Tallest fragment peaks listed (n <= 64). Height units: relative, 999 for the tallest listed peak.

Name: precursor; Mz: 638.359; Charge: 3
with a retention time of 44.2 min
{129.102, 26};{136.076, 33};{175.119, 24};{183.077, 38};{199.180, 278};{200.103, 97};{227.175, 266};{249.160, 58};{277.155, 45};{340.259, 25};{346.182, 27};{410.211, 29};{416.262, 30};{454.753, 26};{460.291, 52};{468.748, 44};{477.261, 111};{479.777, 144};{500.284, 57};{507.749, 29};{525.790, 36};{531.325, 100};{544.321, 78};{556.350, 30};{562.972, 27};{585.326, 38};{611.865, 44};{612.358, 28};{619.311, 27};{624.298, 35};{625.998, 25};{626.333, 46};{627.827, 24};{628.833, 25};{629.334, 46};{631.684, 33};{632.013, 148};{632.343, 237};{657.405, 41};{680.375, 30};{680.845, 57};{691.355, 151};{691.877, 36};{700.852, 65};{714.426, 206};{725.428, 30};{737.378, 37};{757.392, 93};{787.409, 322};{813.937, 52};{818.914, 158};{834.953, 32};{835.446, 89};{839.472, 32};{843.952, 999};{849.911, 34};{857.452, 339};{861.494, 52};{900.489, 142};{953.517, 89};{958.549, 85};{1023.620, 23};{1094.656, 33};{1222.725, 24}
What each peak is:
* 175.12 = y1+
* 460.29 = y4+
* 531.33 = y5+
* 691.36 = y6+
* 346.18 = y6++
* 410.21 = y7++
* 787.41 = y14++
* 843.95 = y15++
* 562.97 = y15+++
* 900.49 = y16++
* 227.18 = b2+
* 340.26 = b3+
* 1023.62 = b9+
* 1094.66 = b10+
* 1222.73 = b11+
* 611.87 = b11++
* 691.88 = b12++
* 834.95 = y15-H2O++
* 835.45 = y15-NH3++
* 199.18 = a2+
* 200.10 = internal AQ
Interpretation: ILLGLRLDEAQC[+57.0215]ATLAR - very strong, 99%
Chemical formula: C82H145N25O25S; Explained intensity: 49%; Bond coverage: 9 of 16

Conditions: Experimental condition: run type: standard. Spectra were acquired by HCD fragmentation. Origin: chemical peptide synthesis.